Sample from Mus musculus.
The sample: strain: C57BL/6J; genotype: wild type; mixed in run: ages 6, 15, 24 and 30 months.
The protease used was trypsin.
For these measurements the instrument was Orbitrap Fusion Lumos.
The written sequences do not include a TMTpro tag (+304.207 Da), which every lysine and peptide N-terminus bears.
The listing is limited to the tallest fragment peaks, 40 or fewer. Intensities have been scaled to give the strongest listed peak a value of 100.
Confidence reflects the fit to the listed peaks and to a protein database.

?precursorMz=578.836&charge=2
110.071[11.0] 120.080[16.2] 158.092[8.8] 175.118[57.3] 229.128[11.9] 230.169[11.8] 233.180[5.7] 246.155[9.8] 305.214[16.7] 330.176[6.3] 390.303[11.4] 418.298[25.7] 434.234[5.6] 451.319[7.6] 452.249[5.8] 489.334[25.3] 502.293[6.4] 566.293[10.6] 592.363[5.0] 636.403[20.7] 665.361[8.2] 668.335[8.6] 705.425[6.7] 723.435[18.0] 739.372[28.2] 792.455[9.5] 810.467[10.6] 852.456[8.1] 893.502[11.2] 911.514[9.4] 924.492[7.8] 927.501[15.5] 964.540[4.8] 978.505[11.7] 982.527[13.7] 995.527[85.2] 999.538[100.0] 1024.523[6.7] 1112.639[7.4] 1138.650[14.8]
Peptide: LAFSSTAR [confident, 99%]
Mods: only the fixed ones
Monoisotopic mass: 1155.6573 Da
Backbone bonds with an ion: 7 of 7
From protein: Mitochondrial-processing peptidase subunit alpha (Pmpca, Q9DC61)
Protein positions: 114-121
Measured neutral mass: 1155.657 Da
Order taken from the database: none
Identified fragments: 175.118 y1 | 246.155 y2 | 434.234 y4 | 668.335 y6 | 739.372 y7 | 418.298 b1 | 489.334 b2 | 636.403 b3 | 723.435 b4 | 810.467 b5 | 911.514 b6 | 158.092 y1-NH3 | 229.128 y2-NH3 | 330.176 y3-NH3 | 705.425 b4-H2O | 792.455 b5-H2O | 893.502 b6-H2O | 964.540 b7-H2O | 390.303 a1 | 120.080 F immonium | 305.214 whole tag